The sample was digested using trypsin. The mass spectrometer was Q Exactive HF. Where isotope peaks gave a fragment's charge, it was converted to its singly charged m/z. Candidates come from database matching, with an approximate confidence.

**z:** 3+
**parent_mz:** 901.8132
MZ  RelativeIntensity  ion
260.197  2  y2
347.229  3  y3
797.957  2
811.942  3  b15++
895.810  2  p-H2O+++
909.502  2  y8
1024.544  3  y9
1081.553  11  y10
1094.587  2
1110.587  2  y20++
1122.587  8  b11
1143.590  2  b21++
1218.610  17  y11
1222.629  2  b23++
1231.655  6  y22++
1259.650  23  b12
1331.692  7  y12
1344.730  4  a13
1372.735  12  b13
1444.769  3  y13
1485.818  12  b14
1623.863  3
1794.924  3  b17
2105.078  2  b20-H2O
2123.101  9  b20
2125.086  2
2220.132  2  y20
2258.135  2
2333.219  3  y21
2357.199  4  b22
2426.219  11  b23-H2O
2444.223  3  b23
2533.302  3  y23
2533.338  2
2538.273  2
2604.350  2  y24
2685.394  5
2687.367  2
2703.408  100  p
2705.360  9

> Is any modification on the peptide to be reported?
No, none.

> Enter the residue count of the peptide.
It contains 25 residues.

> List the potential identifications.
{"VAAELGDRPNVHILHGDLTNYASLK": 0.99}

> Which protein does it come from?
Short chain dehydrogenase (SMACR_01191, A0A8S8ZXZ9), residues 43 to 67.